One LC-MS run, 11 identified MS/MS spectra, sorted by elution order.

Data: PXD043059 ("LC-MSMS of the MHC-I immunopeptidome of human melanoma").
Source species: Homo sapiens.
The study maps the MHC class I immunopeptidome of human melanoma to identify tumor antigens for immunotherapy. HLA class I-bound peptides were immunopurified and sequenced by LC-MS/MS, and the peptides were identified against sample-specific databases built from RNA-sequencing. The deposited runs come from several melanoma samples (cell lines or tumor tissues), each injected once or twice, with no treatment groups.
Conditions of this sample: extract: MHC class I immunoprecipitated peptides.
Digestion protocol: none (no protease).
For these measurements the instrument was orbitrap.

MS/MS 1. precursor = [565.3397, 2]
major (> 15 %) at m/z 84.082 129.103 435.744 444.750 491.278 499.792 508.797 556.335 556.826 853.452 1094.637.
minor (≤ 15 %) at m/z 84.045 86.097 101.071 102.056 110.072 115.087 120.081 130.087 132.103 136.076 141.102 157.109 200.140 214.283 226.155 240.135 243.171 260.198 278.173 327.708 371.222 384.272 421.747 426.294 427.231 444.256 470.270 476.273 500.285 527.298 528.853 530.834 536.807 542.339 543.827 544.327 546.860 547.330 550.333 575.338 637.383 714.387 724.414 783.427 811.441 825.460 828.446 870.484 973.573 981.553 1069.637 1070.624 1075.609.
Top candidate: RLREVSEKL
Assignment confidence: 0.99
Runners-up: -
Elemental formula: C48H88N16O15
Precursor error: +3.0 ppm
Cleavages seen: 7 of 8
Annotation: 499.79 = b8 2+; 556.83 = precursor-NH3 2+; 435.74 = b7 2+; 84.08 = immonium K-NH3; 491.28 = b8-NH3 2+; 556.34 = precursor-H2O 2+; 853.45 = b7-NH3; 421.75 = y7-H2O 2+; 260.20 = y2; 724.41 = b6-NH3; 371.22 = b6 2+; 86.10 = immonium L/I; 637.38 = b5-NH3; 426.29 = b3; 973.57 = y8; 575.34 = y5; 870.48 = b7; 84.05 = immonium E-H2O; 476.27 = y4; 278.17 = b4 2+; 132.10 = y1; 427.23 = b7-NH3 2+; 327.71 = b5 2+; 102.06 = immonium E; 981.55 = b8-NH3; 243.17 = y2-NH3

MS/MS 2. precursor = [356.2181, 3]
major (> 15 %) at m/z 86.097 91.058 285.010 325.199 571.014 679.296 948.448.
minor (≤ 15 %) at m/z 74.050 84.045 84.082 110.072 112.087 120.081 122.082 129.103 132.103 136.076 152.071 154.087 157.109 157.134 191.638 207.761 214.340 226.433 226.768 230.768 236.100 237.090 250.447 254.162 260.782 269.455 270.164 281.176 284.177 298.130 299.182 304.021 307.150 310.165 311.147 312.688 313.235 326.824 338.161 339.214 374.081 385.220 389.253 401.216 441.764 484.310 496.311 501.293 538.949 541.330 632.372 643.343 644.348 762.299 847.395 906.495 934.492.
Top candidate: ALLHKDTRL
Assignment confidence: 0.90
Runners-up: -
Elemental formula: C47H83N15O13
Precursor error: +2.8 ppm
Cleavages seen: 5 of 8
Annotation: 86.10 = immonium L/I; 385.22 = y6 2+; 110.07 = immonium H; 84.08 = immonium K-NH3; 389.25 = y3; 632.37 = y5; 157.13 = a2; 441.76 = y7 2+; 132.10 = y1; 112.09 = immonium R-NH3

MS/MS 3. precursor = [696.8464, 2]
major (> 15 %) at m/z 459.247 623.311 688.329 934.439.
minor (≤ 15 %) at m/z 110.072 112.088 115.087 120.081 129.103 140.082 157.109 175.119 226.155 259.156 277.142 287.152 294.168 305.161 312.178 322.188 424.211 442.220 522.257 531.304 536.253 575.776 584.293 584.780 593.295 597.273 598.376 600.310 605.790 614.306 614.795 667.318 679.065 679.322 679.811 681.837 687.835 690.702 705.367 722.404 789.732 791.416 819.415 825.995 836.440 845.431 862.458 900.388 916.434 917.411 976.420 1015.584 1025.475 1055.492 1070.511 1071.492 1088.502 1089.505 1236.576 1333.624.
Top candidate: RFLNSSNDHRF
Assignment confidence: 0.99
Runners-up: -
Elemental formula: C60H89N21O18
Precursor error: +6.3 ppm
Cleavages seen: 9 of 10
Annotation: 934.44 = b8; 459.25 = y3; 688.33 = y5; 917.41 = b8-NH3; 687.84 = precursor-H2O 2+; 614.31 = b10 2+; 605.79 = b10-NH3 2+; 294.17 = int. HR; 110.07 = immonium H; 120.08 = immonium F; 442.22 = y3-NH3; 1236.58 = y10; 1089.51 = y9; 536.25 = b9 2+; 1071.49 = b9; 322.19 = y2; 112.09 = immonium R-NH3; 916.43 = b8-H2O; 976.42 = y8; 819.42 = b7; 305.16 = y2-NH3; 287.15 = b2-NH3; 705.37 = b6; 531.30 = b4; 791.42 = a7

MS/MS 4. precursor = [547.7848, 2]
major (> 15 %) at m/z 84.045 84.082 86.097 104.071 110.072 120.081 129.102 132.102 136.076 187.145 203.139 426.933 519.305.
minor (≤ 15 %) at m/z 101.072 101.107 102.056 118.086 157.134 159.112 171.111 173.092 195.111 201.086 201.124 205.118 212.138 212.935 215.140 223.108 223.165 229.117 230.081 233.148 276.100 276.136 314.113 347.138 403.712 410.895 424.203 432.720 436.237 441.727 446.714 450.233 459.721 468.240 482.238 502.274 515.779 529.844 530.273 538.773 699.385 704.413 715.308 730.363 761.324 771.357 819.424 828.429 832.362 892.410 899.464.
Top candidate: KM(ox)MKDLEAL
Assignment confidence: 0.90
Runners-up: -
Elemental formula: C46H83N11O15S2
Precursor error: +3.6 ppm
Cleavages seen: 3 of 8
Annotation: 84.08 = immonium K-NH3; 86.10 = immonium L/I; 132.10 = y1; 203.14 = y2; 84.05 = immonium E-H2O; 828.43 = b7-CH4SO; 482.24 = b8 2+; 102.06 = immonium E; 446.71 = b7 2+; 515.78 = precursor-CH4SO 2+; 892.41 = b7; 212.14 = b2-CH4SO; 276.14 = b2; 899.46 = b8-CH4SO; 699.39 = b6-CH4SO; 819.42 = y7; 101.11 = a1; 538.77 = precursor-H2O 2+

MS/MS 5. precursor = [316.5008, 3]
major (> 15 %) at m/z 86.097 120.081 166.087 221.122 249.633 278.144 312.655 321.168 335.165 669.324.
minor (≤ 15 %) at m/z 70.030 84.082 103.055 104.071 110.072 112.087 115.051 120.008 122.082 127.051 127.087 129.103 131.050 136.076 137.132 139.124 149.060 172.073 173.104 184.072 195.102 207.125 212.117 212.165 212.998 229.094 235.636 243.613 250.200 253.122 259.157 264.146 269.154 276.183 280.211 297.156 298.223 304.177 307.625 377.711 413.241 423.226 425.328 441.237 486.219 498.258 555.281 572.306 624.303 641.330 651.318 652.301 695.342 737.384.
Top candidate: RFHGGNLF
Assignment confidence: 0.99
Runners-up: -
Elemental formula: C44H62N14O10
Precursor error: +3.4 ppm
Cleavages seen: 6 of 7
Annotation: 120.08 = immonium F; 86.10 = immonium L/I; 335.17 = b6 2+; 166.09 = y1; 278.14 = b5 2+; 249.63 = b4 2+; 669.32 = b6; 221.12 = b3 2+; 441.24 = b3; 641.33 = a6; 555.28 = b5; 110.07 = immonium H; 304.18 = b2; 212.12 = b3-H2O 2+; 651.32 = b6-H2O; 115.05 = int. GG; 413.24 = a3; 229.09 = int. GGN; 276.18 = a2; 498.26 = b4; 652.30 = b6-NH3; 423.23 = b3-H2O; 112.09 = immonium R-NH3; 172.07 = int. GN

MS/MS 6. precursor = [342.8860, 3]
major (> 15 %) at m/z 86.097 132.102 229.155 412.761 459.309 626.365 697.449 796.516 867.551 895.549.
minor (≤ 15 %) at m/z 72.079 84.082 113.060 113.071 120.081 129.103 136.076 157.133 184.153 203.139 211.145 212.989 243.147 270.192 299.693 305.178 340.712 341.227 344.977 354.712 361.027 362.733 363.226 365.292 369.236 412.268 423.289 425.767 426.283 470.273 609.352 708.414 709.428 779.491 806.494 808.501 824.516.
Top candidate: RLAERVVAL
Assignment confidence: 0.99
Runners-up: -
Elemental formula: C45H83N15O12
Precursor error: +1.6 ppm
Cleavages seen: 7 of 8
Annotation: 867.55 = a8; 796.52 = a7; 86.10 = immonium L/I; 626.37 = b5; 895.55 = b8; 412.76 = b7 2+; 132.10 = y1; 363.23 = b6 2+; 72.08 = immonium V; 708.41 = b6-NH3; 203.14 = y2; 609.35 = b5-NH3; 305.18 = b5-NH3 2+; 470.27 = b4; 824.52 = b7; 806.49 = b7-H2O; 270.19 = b2; 341.23 = b3; 354.71 = b6-NH3 2+; 426.28 = int. RVVA

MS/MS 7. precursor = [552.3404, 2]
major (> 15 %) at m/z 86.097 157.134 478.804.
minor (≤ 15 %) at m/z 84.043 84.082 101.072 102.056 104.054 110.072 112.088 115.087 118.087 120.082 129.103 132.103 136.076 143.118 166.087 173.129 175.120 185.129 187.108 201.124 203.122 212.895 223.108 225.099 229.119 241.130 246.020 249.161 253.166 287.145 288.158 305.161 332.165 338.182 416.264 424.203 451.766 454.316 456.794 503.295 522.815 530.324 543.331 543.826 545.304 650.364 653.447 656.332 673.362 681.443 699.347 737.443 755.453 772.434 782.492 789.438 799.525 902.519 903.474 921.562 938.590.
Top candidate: AIIRGGLTRF
Assignment confidence: 0.99
Runners-up: -
Elemental formula: C50H86N16O12
Precursor error: +4.6 ppm
Cleavages seen: 5 of 9
Annotation: 86.10 = immonium L/I; 157.13 = a2; 650.36 = y6; 938.59 = b9; 120.08 = immonium F; 789.44 = y7-NH3; 185.13 = b2; 902.52 = y8-NH3; 681.44 = b7; 166.09 = y1; 782.49 = b8; 543.83 = precursor-NH3 2+; 305.16 = y2-NH3; 451.77 = y8-NH3 2+; 112.09 = immonium R-NH3; 921.56 = b9-NH3; 454.32 = b4; 653.45 = a7; 543.33 = precursor-H2O 2+

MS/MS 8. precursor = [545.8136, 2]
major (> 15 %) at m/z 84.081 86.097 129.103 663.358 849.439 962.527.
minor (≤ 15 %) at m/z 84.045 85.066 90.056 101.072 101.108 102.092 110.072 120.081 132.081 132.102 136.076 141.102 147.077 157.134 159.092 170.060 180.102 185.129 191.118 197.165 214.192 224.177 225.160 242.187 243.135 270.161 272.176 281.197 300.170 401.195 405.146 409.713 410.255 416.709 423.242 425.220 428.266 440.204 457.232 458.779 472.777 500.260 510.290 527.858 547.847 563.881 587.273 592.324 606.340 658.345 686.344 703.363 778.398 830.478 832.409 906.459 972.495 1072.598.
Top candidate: KLWGGRFVGA
Assignment confidence: 0.99
Runners-up: -
Elemental formula: C52H79N15O11
Precursor error: +3.9 ppm
Cleavages seen: 7 of 9
Annotation: 849.44 = y8; 84.08 = immonium K-NH3; 663.36 = y7; 962.53 = y9; 86.10 = immonium L/I; 242.19 = b2; 101.11 = a1; 224.18 = b2-H2O; 120.08 = immonium F; 159.09 = immonium W; 416.71 = y8-NH3 2+; 606.34 = y6; 225.16 = b2-NH3; 147.08 = y2; 457.23 = int. WGGR; 428.27 = b3; 214.19 = a2; 472.78 = b8 2+; 272.18 = int. LW-CO; 410.26 = b3-H2O; 832.41 = y8-NH3; 90.06 = y1; 425.22 = y8 2+; 300.17 = int. LW; 423.24 = b7 2+

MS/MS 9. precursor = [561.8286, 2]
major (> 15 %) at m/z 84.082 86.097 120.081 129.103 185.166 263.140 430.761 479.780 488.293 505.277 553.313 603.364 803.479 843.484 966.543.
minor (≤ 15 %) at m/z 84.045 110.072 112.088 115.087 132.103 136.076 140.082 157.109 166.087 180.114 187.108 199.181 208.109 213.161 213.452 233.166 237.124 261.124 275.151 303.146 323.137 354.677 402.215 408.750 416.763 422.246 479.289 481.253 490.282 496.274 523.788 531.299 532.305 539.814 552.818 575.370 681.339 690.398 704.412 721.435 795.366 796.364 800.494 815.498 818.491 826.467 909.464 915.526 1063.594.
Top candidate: RYLGITRPF
Assignment confidence: 0.99
Runners-up: -
Elemental formula: C53H83N15O12
Precursor error: +7.2 ppm
Cleavages seen: 8 of 8
Annotation: 553.31 = precursor-NH3 2+; 86.10 = immonium L/I; 430.76 = b7 2+; 263.14 = y2; 120.08 = immonium F; 843.48 = b7-NH3; 966.54 = y8; 603.36 = b5; 803.48 = y7; 136.08 = immonium Y; 704.41 = b6; 690.40 = y6; 552.82 = precursor-H2O 2+; 422.25 = b7-NH3 2+; 112.09 = immonium R-NH3; 402.22 = y3-NH3; 490.28 = b4; 575.37 = a5; 303.15 = b2-NH3; 166.09 = y1; 479.29 = b8 2+

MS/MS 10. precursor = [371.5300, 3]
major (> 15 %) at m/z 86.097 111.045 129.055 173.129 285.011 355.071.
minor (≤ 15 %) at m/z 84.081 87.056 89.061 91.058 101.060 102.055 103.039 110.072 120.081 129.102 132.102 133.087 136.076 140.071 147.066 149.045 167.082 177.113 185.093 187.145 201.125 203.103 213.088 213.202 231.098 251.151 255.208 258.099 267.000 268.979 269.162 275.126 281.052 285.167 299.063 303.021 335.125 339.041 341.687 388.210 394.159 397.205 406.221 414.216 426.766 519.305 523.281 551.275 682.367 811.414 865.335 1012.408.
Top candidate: SLTEYIHHL
Assignment confidence: 0.99
Runners-up: -
Elemental formula: C51H77N13O15
Precursor error: +1.8 ppm
Cleavages seen: 7 of 8
Annotation: 173.13 = a2; 86.10 = immonium L/I; 269.16 = y2; 110.07 = immonium H; 406.22 = y3; 682.37 = y5; 136.08 = immonium Y; 414.22 = int. YIH; 201.13 = b2; 251.15 = y2-H2O; 397.21 = y6-H2O 2+; 811.41 = y6; 519.31 = y4; 388.21 = y3-H2O; 341.69 = y5 2+; 394.16 = int. TEY; 551.28 = int. YIHH; 132.10 = y1; 102.06 = immonium E

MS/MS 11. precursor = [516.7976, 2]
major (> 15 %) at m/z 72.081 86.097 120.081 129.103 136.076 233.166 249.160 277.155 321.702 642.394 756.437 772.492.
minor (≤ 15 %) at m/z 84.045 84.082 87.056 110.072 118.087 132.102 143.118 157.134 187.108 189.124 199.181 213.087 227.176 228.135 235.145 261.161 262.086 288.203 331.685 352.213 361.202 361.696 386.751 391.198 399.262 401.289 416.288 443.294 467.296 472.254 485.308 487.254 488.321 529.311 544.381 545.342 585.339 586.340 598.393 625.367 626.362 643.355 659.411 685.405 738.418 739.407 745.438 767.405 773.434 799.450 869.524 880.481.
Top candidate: YLNPGSIRL
Assignment confidence: 0.99
Runners-up: -
Elemental formula: C47H77N13O13
Precursor error: +4.1 ppm
Cleavages seen: 8 of 8
Annotation: 642.39 = y6; 136.08 = immonium Y; 86.10 = immonium L/I; 249.16 = a2; 756.44 = y7; 277.16 = b2; 321.70 = y6 2+; 545.34 = y5; 625.37 = y6-NH3; 87.06 = immonium N; 288.20 = y2; 228.14 = int. LN; 739.41 = y7-NH3; 488.32 = y4; 869.52 = y8; 391.20 = b3; 132.10 = y1; 401.29 = y3